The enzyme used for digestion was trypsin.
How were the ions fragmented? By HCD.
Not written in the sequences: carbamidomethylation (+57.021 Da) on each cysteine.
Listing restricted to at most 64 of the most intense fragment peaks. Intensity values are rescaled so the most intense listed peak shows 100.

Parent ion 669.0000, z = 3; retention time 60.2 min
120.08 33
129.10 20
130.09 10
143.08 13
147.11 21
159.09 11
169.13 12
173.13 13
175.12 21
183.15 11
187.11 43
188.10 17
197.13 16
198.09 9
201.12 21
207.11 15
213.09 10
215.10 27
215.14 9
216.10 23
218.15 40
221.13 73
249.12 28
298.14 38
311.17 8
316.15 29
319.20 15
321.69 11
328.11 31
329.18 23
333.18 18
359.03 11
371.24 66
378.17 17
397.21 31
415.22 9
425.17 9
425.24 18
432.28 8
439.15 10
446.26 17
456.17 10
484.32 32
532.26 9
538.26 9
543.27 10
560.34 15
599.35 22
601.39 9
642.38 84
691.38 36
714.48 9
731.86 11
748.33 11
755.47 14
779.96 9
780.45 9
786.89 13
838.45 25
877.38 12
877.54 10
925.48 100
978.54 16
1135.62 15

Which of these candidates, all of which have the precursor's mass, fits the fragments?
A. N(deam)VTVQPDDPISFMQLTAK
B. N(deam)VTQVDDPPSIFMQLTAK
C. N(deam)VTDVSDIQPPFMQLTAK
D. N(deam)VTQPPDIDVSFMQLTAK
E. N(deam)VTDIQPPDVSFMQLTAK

A, peptide N(deam)VTVQPDDPISFMQLTAK. Matches (b and y ions) = 14 for A, 12 for B, 9 for C, 10 for D and 10 for E.

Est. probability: 0.99
Fragment assignments: imm. F 120.08; y1-H2O+ 129.10; y1-NH3+ 130.09; y1+ 147.11; a2+ 187.11; int. LT-H2O 197.13; y2-NH3+ 201.12; int. PD 213.09; b2+ 215.10; int. LT 215.14; y2+ 218.15; b3-H2O+ 298.14; int. TVQ-H2O 311.17; b3+ 316.15; y3+ 319.20; int. PDD 328.11; int. TVQ 329.18; b4-H2O+ 397.21; b4+ 415.22; int. PDDP 425.17; y4+ 432.28; int. QPDD 456.17; b5+ 543.27; y5+ 560.34; y6+ 691.38; y13++ 731.86; y14-H2O++ 786.89; y7+ 838.45; y8+ 925.48; y10+ 1135.62